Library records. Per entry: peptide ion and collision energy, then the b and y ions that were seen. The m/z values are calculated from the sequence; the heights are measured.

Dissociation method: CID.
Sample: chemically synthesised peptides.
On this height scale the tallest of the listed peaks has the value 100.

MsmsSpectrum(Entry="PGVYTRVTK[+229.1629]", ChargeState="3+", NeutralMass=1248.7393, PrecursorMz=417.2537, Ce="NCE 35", mass=[155.081, 254.150, 337.685, 366.750, 376.276, 387.219, 437.743, 477.323, 498.806, 548.340, 576.392], i=[13, 8, 4, 3, 4, 4, 1, 6, 56, 43, 100], ann=["b2+", "b3+", "b6++", "y4++", "y1+", "b7++", "b8++", "y2+", "y6++", "y7++", "y3+"])

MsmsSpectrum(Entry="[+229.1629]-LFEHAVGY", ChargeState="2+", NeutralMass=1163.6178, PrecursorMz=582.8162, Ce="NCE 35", mass=[182.081, 239.103, 338.171, 378.716, 409.208, 414.234, 463.768, 490.323, 492.279, 546.267, 619.365, 756.424, 827.461], i=[1, 3, 3, 63, 1, 100, 58, 1, 42, 2, 10, 9, 13], ann=["y1+", "y2+", "y3+", "b4++", "y4+", "b5++", "b6++", "b2+", "b7++", "y5+", "b3+", "b4+", "b5+"])

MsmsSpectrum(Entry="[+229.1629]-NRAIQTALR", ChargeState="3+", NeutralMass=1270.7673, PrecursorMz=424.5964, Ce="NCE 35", mass=[175.119, 230.648, 250.661, 286.179, 288.203, 294.677, 342.721, 344.213, 351.219, 359.240, 386.737, 406.751, 457.274, 460.288, 464.788, 492.793, 500.314, 549.335, 571.351, 588.346, 684.435, 701.430, 772.468, 984.579], i=[25, 6, 16, 7, 4, 2, 5, 8, 4, 9, 4, 21, 26, 25, 5, 100, 4, 77, 14, 21, 1, 4, 4, 3], ann=["y1+", "y4++", "b2++", "b3++", "y2+", "y5++", "b4++", "b1+", "y6++", "y3+", "y7++", "b5++", "b6++", "y4+", "y8++", "b7++", "b2+", "b8++", "b3+", "y5+", "b4+", "y6+", "y7+", "b7+"])

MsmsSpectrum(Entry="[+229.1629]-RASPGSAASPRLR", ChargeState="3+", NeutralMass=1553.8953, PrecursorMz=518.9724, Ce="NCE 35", mass=[175.119, 193.639, 229.158, 271.182, 272.674, 288.203, 314.698, 350.217, 385.735, 386.271, 393.227, 428.746, 429.251, 444.304, 457.308, 464.264, 506.288, 507.780, 541.357, 544.340, 549.804, 585.323, 628.389, 634.357, 690.899, 698.415, 699.426, 770.463, 785.447, 856.484, 857.495, 927.521, 1014.553], i=[10, 2, 2, 10, 7, 5, 5, 12, 12, 12, 17, 20, 61, 37, 15, 39, 7, 100, 17, 2, 10, 37, 15, 34, 49, 7, 59, 2, 2, 5, 2, 5, 2], ann=["y1+", "b1++", "b2++", "y4++", "b3++", "y2+", "y5++", "y6++", "y7++", "b1+", "b6++", "b7++", "y8++", "y3+", "b2+", "b8++", "y10++", "b9++", "y4+", "b3+", "y11++", "y12++", "y5+", "b11++", "b12++", "b5+", "y6+", "y7+", "b6+", "b7+", "y8+", "b8+", "b9+"])

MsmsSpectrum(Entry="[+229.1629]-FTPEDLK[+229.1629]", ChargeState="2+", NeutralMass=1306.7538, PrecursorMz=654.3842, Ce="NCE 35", mass=[376.276, 377.239, 478.286, 489.360, 575.339, 604.387, 704.382, 733.429, 819.409, 830.482, 931.530, 932.493], i=[11, 22, 32, 100, 1, 10, 7, 2, 89, 53, 26, 11], ann=["y1+", "b1+", "b2+", "y2+", "b3+", "y3+", "b4+", "y4+", "b5+", "y5+", "y6+", "b6+"])

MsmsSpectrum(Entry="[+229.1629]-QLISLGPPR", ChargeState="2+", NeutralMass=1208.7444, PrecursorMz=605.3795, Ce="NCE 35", mass=[175.119, 272.172, 313.685, 358.229, 369.224, 370.227, 426.246, 471.313, 539.330, 584.397, 626.362, 671.429, 739.446, 784.513, 841.534, 852.530, 938.587, 1035.640], i=[3, 2, 1, 62, 14, 3, 23, 53, 16, 59, 50, 47, 56, 29, 100, 85, 4, 7], ann=["y1+", "y2+", "y6++", "b1+", "y3+", "y7++", "y4+", "b2+", "y5+", "b3+", "y6+", "b4+", "y7+", "b5+", "b6+", "y8+", "b7+", "b8+"])

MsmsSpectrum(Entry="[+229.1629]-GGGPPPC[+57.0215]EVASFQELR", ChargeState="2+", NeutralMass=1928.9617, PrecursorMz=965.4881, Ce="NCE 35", mass=[288.203, 417.246, 475.259, 539.780, 545.304, 692.373, 822.396, 852.424, 1151.572, 1238.583, 1335.636, 1385.672, 1432.689, 1513.731, 1529.742, 1586.763, 1642.773, 1643.785, 1755.857], i=[9, 1, 3, 1, 1, 1, 10, 18, 78, 49, 86, 21, 98, 24, 100, 36, 70, 73, 46], ann=["y2+", "y3+", "y8++", "y9++", "y4+", "y5+", "y15++", "b7+", "b10+", "y10+", "y11+", "b12+", "y12+", "b13+", "y13+", "y14+", "b14+", "y15+", "b15+"])

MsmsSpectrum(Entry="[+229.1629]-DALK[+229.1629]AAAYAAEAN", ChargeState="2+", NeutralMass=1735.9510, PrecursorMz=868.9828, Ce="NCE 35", mass=[345.197, 416.234, 514.829, 529.318, 550.347, 631.879, 638.278, 667.398, 702.916, 767.438, 802.956, 851.389, 886.576, 957.613, 1028.651, 1099.688, 1208.647, 1262.751, 1333.788, 1392.768, 1404.825], i=[4, 1, 8, 2, 11, 26, 1, 40, 42, 100, 80, 4, 3, 3, 6, 8, 1, 5, 3, 3, 2], ann=["b1+", "b2+", "b6++", "b3+", "b7++", "b8++", "y6+", "b9++", "b10++", "b11++", "b12++", "y9+", "b4+", "b5+", "b6+", "b7+", "y10+", "b8+", "b9+", "y12+", "b10+"])

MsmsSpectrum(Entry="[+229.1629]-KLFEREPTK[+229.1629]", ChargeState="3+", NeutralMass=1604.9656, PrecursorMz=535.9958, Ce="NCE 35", mass=[188.642, 239.165, 287.692, 309.712, 352.213, 358.265, 374.234, 376.276, 430.264, 452.284, 471.349, 477.323, 494.785, 516.806, 565.332, 568.319, 574.376, 615.856, 618.418, 624.861, 703.419, 747.460, 859.520], i=[1, 5, 12, 1, 2, 1, 2, 39, 90, 66, 35, 21, 16, 83, 11, 7, 100, 11, 21, 29, 28, 40, 4], ann=["y1++", "y2++", "y3++", "b3++", "y4++", "b1+", "b4++", "y1+", "y5++", "b5++", "b2+", "y2+", "y6++", "b6++", "b7++", "y7++", "y3+", "b8++", "b3+", "y8++", "y4+", "b4+", "y5+"])

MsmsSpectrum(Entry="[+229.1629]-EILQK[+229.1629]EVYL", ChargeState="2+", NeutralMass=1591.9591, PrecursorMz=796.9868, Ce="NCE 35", mass=[359.213, 440.771, 472.297, 535.852, 585.381, 600.374, 649.908, 713.440, 731.440, 880.534, 1008.593, 1070.697, 1121.677, 1199.740, 1234.761, 1298.808], i=[14, 3, 12, 16, 11, 87, 92, 9, 100, 10, 9, 2, 13, 2, 10, 1], ann=["b1+", "y5++", "b2+", "b5++", "b3+", "b6++", "b7++", "b4+", "b8++", "y5+", "y6+", "b5+", "y7+", "b6+", "y8+", "b7+"])